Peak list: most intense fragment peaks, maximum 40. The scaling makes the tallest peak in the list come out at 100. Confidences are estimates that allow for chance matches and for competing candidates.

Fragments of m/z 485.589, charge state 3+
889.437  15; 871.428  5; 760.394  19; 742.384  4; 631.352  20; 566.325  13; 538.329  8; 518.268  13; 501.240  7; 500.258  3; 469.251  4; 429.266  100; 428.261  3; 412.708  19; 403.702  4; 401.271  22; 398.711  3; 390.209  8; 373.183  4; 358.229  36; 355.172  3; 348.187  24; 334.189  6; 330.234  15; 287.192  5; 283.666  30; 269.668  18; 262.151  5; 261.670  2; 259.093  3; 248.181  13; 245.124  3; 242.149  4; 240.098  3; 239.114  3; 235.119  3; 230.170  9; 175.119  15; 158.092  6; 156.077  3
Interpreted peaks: y1 = 175.119 | y2 = 262.151 | y3 = 390.209 | y4 = 518.268 | y5 = 631.352 | y6 = 760.394 | y7 = 889.437 | b1 = 287.192 | b2 = 358.229 | b3 = 429.266 | b4 = 566.325 | b4^2 = 283.666 | b5^2 = 348.187 | b6^2 = 412.708 | b7^2 = 469.251 | y1-17 = 158.092 | y2-17 = 245.124 | y3-17 = 373.183 | y4-18 = 500.258 | y4-17 = 501.240 | y6-18 = 742.384 | y7-18 = 871.428 | b6-18^2 = 403.702 | a2 = 330.234 | a3 = 401.271 | a4 = 538.329 | LQ internal = 242.149 | EE internal = 259.093 | cleaved tag = 230.170
Top hit: (tmt)-GAAHEELQQSR (0.99)
Modified residues: a TMT 6/10/11-plex tag on the N-terminus
Chemical formula: C57[13C]4H100N19[15N]O21
Calculated monoisotopic mass: 1453.7476 Da
Matched intensity: 88%
Backbone bonds with an ion: 10 of 10
Measured neutral mass: 1453.745 Da
Cleavage: one end was not made by the enzyme

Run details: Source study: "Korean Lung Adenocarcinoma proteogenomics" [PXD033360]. Derived from Homo sapiens. Conditions of this sample: material: lung tissue; clinical group: never-smoker lung adenocarcinoma without EGFR or ALK alteration; extract: tryptic peptides, high-pH reversed-phase fraction, global proteome; fraction: 10. The digest was prepared with trypsin. Fragmentation: HCD; instrument: Q Exactive.